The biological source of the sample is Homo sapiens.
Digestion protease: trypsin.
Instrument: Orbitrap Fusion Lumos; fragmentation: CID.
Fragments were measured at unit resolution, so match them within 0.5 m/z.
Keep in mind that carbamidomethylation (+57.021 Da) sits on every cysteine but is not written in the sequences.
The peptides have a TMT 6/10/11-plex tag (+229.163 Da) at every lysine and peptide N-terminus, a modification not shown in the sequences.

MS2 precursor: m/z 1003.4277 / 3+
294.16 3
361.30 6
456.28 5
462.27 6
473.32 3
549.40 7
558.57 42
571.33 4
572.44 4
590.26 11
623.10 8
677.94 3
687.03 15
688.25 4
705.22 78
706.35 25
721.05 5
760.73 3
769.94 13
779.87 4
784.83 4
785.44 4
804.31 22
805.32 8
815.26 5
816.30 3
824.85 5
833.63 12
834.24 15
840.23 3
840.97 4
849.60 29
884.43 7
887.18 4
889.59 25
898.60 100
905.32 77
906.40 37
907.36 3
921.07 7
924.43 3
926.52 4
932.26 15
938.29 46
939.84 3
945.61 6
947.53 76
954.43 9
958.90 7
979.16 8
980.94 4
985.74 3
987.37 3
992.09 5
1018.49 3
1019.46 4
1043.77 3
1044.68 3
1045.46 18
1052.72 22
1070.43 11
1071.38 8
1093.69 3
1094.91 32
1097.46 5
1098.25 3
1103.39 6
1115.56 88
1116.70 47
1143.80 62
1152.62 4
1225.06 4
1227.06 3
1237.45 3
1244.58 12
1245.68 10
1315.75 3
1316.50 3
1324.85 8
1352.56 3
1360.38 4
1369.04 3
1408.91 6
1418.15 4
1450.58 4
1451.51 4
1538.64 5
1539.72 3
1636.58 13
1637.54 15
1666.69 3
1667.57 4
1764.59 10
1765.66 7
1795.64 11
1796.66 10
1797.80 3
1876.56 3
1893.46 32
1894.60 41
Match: ILDEDS[Phospho]WS[Phospho]DGEQEPITVDQTWR, secure
Formula: C121[13C]4H189N30[15N]O51P2
Calculated mass: 3007.2728 Da
Precursor mass error: -3.8 ppm
Explained intensity: 73%
Bonds covered: 15 of 21
Source protein: KAT8 regulatory NSL complex subunit 2 (KANSL2, Q9H9L4)
Measured neutral mass: 3007.261 Da
Fragment assignments:
* 361.30 = y2
* 462.27 = y3
* 590.26 = y4
* 705.22 = y5
* 804.31 = y6
* 905.32 = y7
* 1018.49 = y8
* 1115.56 = y9
* 558.57 = y9^2
* 1244.58 = y10
* 623.10 = y10^2
* 687.03 = y11^2
* 779.87 = y13^2
* 921.07 = y15^2
* 456.28 = b2
* 571.33 = b3
* 815.26 = b5
* 1450.58 = b9
* 1636.58 = b11
* 1764.59 = b12
* 1893.46 = b13
* 947.53 = b13^2
* 1052.72 = b15^2
* 1152.62 = b17^2
* 884.43 = b6-H3PO4
* 1070.43 = b7-H3PO4
* 1237.45 = b8-H3PO4
* 1352.56 = b9-H3PO4
* 1538.64 = b11-H3PO4
* 769.94 = b11-H3PO4^2
* 1666.69 = b12-H3PO4
* 834.24 = b12-H3PO4^2
* 1795.64 = b13-H3PO4
* 898.60 = b13-H3PO4^2
* 938.29 = b13-H2O^2
* 1225.06 = b19-H3PO4^2
* 954.43 = a6
* 706.35 = y5 isotope
* 805.32 = y6 isotope
* 816.30 = b5 isotope
* 906.40 = y7 isotope
* 1071.38 = b7-H3PO4 isotope
* 1116.70 = y9 isotope
* 1245.68 = y10 isotope
* 1451.51 = b9 isotope
* 1539.72 = b11-H3PO4 isotope
* 1637.54 = b11 isotope
* 1667.57 = b12-H3PO4 isotope
* 1765.66 = b12 isotope
* 1796.66 = b13-H3PO4 isotope
* 1894.60 = b13 isotope